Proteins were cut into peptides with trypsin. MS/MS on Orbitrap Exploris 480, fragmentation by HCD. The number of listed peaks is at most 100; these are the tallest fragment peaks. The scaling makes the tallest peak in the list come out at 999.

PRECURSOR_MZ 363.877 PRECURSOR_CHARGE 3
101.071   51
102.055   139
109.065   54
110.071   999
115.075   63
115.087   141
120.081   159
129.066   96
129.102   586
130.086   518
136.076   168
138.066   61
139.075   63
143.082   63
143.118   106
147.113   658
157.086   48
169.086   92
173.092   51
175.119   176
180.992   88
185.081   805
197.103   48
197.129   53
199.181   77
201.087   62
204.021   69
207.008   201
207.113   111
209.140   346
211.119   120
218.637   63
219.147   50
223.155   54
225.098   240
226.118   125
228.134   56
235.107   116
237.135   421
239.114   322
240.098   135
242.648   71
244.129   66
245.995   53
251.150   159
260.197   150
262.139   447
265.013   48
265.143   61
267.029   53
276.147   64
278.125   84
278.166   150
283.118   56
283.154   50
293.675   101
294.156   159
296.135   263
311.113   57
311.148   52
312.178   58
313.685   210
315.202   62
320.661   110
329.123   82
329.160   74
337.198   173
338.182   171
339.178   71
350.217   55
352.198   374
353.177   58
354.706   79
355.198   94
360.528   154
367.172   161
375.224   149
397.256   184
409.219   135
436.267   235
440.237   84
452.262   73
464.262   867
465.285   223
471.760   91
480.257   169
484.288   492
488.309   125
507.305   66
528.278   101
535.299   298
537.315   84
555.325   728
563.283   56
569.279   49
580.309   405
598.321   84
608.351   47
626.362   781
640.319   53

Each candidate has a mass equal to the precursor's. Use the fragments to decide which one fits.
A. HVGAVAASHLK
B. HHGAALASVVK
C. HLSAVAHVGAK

Option A: HVGAVAASHLK. In terms of matched b and y ions, the counts are 13 for A, 3 for B and 4 for C.

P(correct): 0.99
Fragment ions: [(101.071, "int(GA-CO)"), (110.071, "Imm-H"), (115.087, "int(AA-CO)"), (129.066, "int(GA)"), (129.102, "y1-H2O"), (130.086, "y1-NH3"), (143.082, "int(AA)"), (147.113, "y1"), (197.103, "int(SH-CO)"), (209.140, "a2"), (223.155, "int(HL-CO)"), (225.098, "int(SH)"), (228.134, "int(VGA)"), (237.135, "b2"), (242.648, "y4(2+)"), (251.150, "int(HL)"), (260.197, "y2"), (276.147, "b3-H2O"), (278.125, "int(ASH-H2O)"), (278.166, "y5(2+)"), (294.156, "b3"), (296.135, "int(ASH)"), (313.685, "y6(2+)"), (338.182, "b8-H2O(2+)"), (354.706, "y7-NH3(2+)"), (367.172, "int(AASH)"), (397.256, "y3"), (409.219, "int(ASHL)"), (436.267, "a5"), (464.262, "b5"), (484.288, "y4"), (507.305, "a6"), (535.299, "b6"), (537.315, "y5-H2O"), (555.325, "y5"), (608.351, "y6-H2O"), (626.362, "y6")]